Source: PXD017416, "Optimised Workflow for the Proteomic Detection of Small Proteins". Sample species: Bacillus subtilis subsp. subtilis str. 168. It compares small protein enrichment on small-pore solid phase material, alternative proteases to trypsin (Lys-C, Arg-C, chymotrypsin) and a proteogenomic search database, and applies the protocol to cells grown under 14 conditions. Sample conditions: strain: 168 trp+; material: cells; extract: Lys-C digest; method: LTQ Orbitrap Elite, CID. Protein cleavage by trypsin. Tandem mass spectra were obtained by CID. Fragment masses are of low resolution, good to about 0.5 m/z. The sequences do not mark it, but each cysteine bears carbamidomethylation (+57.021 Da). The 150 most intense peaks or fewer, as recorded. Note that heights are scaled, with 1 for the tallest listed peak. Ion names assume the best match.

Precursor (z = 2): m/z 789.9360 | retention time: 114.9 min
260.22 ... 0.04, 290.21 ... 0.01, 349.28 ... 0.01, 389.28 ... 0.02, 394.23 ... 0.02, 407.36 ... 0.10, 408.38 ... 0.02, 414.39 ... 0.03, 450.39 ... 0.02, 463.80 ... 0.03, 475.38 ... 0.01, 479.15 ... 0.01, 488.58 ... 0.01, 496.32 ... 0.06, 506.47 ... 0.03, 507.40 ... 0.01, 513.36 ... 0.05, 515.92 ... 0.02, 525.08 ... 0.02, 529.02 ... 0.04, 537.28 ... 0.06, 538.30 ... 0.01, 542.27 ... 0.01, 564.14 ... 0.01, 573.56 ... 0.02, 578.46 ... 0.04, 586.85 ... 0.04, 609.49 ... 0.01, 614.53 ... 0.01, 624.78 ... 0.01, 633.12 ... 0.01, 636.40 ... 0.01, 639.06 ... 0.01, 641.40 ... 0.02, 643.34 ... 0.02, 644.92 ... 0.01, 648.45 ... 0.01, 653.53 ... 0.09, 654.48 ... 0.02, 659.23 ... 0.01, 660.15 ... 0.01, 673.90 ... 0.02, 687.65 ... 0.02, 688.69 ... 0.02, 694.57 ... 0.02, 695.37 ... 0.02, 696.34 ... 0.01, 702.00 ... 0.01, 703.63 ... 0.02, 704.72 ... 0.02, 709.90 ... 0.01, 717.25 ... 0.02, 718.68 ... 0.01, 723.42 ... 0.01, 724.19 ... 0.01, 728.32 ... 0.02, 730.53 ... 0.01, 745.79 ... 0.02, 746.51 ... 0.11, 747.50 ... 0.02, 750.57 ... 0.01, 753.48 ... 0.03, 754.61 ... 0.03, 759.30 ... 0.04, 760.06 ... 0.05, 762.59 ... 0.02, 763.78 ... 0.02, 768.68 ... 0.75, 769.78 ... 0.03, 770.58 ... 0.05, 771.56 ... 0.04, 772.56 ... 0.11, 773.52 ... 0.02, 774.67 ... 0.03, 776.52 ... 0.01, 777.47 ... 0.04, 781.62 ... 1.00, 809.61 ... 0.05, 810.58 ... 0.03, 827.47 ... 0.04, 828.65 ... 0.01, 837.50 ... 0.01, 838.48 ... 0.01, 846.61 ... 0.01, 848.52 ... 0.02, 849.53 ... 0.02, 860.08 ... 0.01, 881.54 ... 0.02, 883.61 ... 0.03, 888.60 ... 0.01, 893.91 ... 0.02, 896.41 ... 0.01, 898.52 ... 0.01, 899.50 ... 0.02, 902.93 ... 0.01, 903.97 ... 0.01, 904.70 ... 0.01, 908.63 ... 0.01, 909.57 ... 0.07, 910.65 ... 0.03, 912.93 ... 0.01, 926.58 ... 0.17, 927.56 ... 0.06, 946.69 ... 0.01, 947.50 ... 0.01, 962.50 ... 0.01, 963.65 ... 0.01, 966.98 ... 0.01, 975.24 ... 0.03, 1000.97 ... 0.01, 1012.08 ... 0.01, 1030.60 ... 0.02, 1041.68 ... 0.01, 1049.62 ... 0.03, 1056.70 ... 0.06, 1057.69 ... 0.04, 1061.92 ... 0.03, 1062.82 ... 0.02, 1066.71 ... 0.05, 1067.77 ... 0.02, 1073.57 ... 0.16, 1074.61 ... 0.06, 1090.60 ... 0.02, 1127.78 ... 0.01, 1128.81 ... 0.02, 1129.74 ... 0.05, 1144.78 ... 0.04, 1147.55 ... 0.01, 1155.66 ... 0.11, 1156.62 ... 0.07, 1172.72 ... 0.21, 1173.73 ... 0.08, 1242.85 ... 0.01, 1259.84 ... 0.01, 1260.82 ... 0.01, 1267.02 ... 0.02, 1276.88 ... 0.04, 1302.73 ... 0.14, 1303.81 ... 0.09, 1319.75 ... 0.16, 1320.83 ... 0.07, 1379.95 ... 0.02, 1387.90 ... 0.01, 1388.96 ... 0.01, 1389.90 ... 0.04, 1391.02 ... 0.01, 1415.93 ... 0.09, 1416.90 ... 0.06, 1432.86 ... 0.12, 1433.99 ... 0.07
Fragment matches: 260.22 y2 +LK, 407.36 y3 +F, 506.47 y4 +V, 653.53 y5 +F, 809.61 y7 +GV, 1066.71 y9 +QE, 513.36 b4, 770.58 b6 +QE, 827.47 b7 +G, 926.58 b8 +V, 1073.57 b9 +F, 1172.72 b10 +V, 1319.75 b11 +F, 1432.86 b12 +L, 1049.62 y9-NH3, 496.32 b4-NH3, 753.48 b6-NH3, 909.57 b8-NH3, 1056.70 b9-NH3, 1155.66 b10-NH3, 1302.73 b11-NH3, 1415.93 b12-NH3, 408.38 y3+i, 654.48 y5+i, 828.65 b7+i, 910.65 b8-NH3+i, 927.56 b8+i, 1057.69 b9-NH3+i, 1067.77 y9+i, 1074.61 b9+i, 1156.62 b10-NH3+i, 1173.73 b10+i, 1303.81 b11-NH3+i, 1320.83 b11+i, 1416.90 b12-NH3+i, 1433.99 b12+i
Hits:
- [+43.0058]-RIAEQEGVFVFLK | 0.80
Precursor neutral mass: 1577.857 Da